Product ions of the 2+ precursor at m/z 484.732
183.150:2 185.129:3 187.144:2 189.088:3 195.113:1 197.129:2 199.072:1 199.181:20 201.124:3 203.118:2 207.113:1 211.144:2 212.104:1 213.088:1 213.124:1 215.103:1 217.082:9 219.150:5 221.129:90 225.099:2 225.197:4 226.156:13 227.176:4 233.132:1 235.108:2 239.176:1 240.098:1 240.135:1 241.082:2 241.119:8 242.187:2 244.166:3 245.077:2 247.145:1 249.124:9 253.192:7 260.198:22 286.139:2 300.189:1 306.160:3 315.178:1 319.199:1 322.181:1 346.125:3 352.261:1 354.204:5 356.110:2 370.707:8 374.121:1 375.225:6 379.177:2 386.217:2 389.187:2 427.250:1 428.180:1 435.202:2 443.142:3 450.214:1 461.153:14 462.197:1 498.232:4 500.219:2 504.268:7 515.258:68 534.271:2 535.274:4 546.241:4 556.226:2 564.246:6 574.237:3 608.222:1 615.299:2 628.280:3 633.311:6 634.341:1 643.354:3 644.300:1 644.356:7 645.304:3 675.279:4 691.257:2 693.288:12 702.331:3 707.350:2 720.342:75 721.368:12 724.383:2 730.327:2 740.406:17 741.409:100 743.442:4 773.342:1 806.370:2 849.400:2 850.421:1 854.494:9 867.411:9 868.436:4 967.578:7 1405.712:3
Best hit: TFSEEDLK (99%)
Matched intensity: 36%
Bonds covered: 6 of 7
From protein: rRNA biogenesis protein RRP5 (RRP5, Q05022)
Peaks accounted for:
| m/z | ion |
|---|---|
| 260.20 | y2 |
| 375.23 | y3 |
| 504.27 | y4 |
| 633.31 | y5 |
| 720.34 | y6 |
| 867.41 | y7 |
| 249.12 | b2 |
| 242.19 | y2-H2O |
| 615.30 | y5-H2O |
| 702.33 | y6-H2O |
| 849.40 | y7-H2O |
| 691.26 | b6-H2O |
| 221.13 | a2 |
| 346.13 | SEE internal |
| 356.11 | EED-H2O internal |
| 374.12 | EED internal |
| 461.15 | SEED internal |

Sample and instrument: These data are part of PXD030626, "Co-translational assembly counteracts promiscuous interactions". Organism(s): Saccharomyces cerevisiae. The sample: material: affinity pull-down eluate. Protein digestion was performed with trypsin. The spectra were recorded on Orbitrap Fusion Lumos. Note that fragments of known charge are reported as if singly charged.